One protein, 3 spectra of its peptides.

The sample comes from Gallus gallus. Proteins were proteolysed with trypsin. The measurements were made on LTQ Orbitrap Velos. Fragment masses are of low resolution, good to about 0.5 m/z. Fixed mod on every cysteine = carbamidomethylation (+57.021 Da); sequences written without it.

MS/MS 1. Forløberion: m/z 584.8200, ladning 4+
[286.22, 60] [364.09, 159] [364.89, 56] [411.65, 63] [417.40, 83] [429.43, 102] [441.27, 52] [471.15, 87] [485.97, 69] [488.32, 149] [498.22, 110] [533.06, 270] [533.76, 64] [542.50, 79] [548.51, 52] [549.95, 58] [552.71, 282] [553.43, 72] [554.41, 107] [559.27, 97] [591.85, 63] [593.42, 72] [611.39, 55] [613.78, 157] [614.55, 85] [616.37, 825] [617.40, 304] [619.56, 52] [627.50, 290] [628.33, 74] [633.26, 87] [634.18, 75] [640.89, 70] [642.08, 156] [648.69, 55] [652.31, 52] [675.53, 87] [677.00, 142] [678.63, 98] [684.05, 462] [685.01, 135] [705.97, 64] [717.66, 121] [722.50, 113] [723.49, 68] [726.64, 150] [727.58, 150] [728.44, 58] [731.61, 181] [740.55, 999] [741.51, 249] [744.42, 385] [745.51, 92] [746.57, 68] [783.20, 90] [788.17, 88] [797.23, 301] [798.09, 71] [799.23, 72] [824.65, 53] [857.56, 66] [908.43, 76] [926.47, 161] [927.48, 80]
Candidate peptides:
1. ERPDLEGEKQALILQGAANKR (99%)
Peak identities: {"417.40": "y3", "429.43": "y8^2+", "488.32": "y4", "498.22": "b4", "542.50": "y10^2+", "559.27": "y5", "591.85": "b10^2+", "611.39": "b5", "616.37": "y6", "617.40": "y6 M+1", "627.50": "b11^2+", "642.08": "y12^2+", "684.05": "b12^2+", "705.97": "y13^2+", "731.61": "b13-18^2+", "740.55": "b13^2+", "744.42": "y7", "745.51": "y7 M+1", "788.17": "b14-18^2+", "797.23": "b14^2+", "857.56": "y8", "908.43": "b8-18", "926.47": "b8", "927.48": "b8 M+1"}

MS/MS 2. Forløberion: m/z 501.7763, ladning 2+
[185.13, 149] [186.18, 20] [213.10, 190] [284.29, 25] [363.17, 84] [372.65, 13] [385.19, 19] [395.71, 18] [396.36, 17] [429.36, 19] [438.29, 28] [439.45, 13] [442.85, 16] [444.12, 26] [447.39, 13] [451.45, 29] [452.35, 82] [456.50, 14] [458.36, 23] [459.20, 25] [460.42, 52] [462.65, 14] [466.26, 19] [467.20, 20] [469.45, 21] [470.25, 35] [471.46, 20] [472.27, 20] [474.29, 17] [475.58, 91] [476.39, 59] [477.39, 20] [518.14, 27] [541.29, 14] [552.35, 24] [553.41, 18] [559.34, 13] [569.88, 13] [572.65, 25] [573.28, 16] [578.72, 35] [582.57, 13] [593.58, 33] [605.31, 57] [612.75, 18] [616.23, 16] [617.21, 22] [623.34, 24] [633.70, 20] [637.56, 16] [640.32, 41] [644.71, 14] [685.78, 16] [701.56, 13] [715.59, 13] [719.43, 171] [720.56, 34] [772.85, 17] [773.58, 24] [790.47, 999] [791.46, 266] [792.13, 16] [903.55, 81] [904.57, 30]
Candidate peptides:
1. VLANEISEK (99%)
Peak identities: {"185.13": "a2", "213.10": "b2", "284.29": "b3", "363.17": "y3", "452.35": "y8^2+", "458.36": "y4-18", "605.31": "y5", "623.34": "b6-17", "640.32": "b6", "719.43": "y6", "720.56": "y6 M+1", "790.47": "y7", "791.46": "y7 M+1", "903.55": "y8", "904.57": "y8 M+1"}

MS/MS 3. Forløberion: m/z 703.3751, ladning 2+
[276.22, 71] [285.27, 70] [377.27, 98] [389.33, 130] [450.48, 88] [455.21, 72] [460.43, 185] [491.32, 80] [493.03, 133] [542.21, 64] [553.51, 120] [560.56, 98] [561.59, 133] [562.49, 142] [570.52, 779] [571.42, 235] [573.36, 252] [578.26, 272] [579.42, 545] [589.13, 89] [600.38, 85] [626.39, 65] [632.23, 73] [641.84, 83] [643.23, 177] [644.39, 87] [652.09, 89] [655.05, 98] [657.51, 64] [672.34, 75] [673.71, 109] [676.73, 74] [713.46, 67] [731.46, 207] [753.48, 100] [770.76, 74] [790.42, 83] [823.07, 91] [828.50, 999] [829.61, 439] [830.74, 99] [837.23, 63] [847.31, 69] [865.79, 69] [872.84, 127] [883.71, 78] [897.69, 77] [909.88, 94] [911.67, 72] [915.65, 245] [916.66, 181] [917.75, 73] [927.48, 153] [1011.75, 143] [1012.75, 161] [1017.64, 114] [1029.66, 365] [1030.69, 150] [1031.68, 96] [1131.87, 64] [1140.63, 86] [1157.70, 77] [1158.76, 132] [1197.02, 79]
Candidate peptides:
1. TFQNSPSALALTR (99%)
Peak identities: {"276.22": "y2", "377.27": "b3", "389.33": "y3", "460.43": "y4", "491.32": "b4", "570.52": "y11-18^2+", "573.36": "y5", "578.26": "b5", "579.42": "y11^2+", "626.39": "y6-18", "657.51": "b6-18", "713.46": "y7-18", "731.46": "y7", "828.50": "y8", "829.61": "y8 M+1", "897.69": "y9-18", "915.65": "y9", "916.66": "y9 M+1", "1017.64": "b10", "1029.66": "y10", "1030.69": "y10 M+1", "1140.63": "y11-17", "1157.70": "y11"}

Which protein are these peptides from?
Dynein axonemal heavy chain 7 (DNAH7, A0A8V0Y8G8).